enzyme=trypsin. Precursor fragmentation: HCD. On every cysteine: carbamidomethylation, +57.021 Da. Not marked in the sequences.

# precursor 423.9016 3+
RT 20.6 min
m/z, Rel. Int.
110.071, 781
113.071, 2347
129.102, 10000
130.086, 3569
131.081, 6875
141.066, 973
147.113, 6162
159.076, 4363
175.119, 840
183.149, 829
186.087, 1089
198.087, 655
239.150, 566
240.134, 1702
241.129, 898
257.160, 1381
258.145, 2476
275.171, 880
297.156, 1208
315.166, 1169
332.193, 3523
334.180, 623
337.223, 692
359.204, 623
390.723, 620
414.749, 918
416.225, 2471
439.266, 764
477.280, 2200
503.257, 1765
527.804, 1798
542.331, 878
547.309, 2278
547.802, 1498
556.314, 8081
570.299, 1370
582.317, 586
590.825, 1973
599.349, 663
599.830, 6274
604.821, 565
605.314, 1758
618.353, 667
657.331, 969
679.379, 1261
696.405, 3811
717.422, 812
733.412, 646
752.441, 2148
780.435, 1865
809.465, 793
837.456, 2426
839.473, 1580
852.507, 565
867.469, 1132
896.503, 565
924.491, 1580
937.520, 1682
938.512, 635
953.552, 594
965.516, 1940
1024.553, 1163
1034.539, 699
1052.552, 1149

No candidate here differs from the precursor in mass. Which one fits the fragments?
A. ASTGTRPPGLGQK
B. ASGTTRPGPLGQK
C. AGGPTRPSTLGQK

Chosen: B (ASGTTRPGPLGQK).

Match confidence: 99%
Matched peaks: y1-H2O 129.102, y1-NH3 130.086, a2 131.081, b2-H2O 141.066, y1 147.113, b2 159.076, int. GQ 186.087, b3-H2O 198.087, y2-H2O 257.160, y2-NH3 258.145, y2 275.171, y3-NH3 315.166, y3 332.193, int. TTR 359.204, int. GTTR 416.225, y9^2 477.280, y10^2 527.804, y5 542.331, y11-H2O^2 547.309, y11-NH3^2 547.802, y11^2 556.314, y12-H2O^2 590.825, y6 599.349, y12^2 599.830, y7-NH3 679.379, y7 696.405, y8 852.507, b10 938.512, y9 953.552